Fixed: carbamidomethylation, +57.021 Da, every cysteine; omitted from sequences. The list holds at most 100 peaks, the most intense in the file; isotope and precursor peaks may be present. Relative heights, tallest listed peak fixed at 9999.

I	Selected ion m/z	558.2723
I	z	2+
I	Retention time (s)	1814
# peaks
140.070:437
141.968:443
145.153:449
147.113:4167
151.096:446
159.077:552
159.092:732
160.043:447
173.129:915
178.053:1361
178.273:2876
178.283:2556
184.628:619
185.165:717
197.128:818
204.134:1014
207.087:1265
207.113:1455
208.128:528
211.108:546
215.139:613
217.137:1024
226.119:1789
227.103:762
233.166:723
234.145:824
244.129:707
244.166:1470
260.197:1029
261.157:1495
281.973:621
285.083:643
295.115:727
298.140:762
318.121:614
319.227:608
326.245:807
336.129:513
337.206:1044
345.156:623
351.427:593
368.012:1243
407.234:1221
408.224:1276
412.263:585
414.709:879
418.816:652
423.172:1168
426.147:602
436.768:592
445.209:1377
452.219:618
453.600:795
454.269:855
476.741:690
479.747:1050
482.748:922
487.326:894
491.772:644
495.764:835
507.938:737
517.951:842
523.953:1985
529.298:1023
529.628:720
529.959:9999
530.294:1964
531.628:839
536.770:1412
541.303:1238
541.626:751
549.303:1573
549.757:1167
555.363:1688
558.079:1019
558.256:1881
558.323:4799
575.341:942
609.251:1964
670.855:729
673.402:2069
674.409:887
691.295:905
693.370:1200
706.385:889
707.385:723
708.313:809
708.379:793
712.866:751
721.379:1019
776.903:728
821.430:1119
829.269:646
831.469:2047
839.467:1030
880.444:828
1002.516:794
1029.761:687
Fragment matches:
ion	m/z
y1	147.113
b4	609.251
y2	261.157
y3	408.224
y5	693.370
b3	423.172
parent-NH3++	549.757
y6	821.430
y7++	479.747
b5-NH3	691.295
b5	708.313
W immonium	159.092
b2	295.115
y2-NH3	244.129
Top hit: (carb)-NHQWVFNK
Conf.: probable, 90%
Monoisotopic mass: 1114.5308 Da
Mass error: -0.7 ppm
Share of listed intensity explained: 16%
Bond coverage: 7 of 7
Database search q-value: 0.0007
Species: Homo sapiens
Neutral mass: 1114.530 Da

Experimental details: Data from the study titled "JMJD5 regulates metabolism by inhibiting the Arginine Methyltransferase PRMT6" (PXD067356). The study's record names Homo sapiens and Mus musculus. The sample: genotype: JMJD5 catalytically dead mutant. The digesting enzyme was trypsin. Precursors were fragmented using HCD; instrument: Orbitrap Fusion Lumos.